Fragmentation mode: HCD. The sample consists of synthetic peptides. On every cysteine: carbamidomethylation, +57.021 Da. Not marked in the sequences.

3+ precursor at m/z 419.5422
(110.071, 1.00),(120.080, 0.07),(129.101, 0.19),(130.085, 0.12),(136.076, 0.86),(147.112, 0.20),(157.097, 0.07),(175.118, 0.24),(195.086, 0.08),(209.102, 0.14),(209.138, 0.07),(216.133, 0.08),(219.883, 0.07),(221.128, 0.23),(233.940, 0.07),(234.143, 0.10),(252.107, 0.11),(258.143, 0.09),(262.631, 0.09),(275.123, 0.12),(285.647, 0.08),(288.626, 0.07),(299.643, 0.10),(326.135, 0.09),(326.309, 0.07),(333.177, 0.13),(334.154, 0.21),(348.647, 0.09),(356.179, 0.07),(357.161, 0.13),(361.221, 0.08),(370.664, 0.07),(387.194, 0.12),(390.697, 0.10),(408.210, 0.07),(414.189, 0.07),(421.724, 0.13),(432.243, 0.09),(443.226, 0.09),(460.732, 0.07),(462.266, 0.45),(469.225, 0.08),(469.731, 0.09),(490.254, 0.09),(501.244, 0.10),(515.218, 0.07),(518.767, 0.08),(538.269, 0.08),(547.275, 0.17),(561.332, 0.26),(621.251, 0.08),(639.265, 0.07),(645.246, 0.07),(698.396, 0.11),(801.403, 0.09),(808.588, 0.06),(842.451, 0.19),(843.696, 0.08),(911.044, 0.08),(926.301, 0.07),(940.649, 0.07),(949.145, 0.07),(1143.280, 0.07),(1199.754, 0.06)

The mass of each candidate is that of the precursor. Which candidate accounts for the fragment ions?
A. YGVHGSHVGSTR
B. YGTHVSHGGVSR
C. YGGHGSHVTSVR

Answer: C
b and y ions with a match: 4 for A, 4 for B and 11 for C.

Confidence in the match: almost certain
Interpreted peaks: 110.071 imm H, 136.076 imm Y, 175.118 y1, 195.086 int(GH), 252.107 int(GGH), 348.647 b7++, 361.221 y3, 421.724 y8++, 462.266 y4, 490.254 y9++, 518.767 y10++, 538.269 y11-H2O++, 547.275 y11++, 561.332 y5, 698.396 y6, 842.451 y8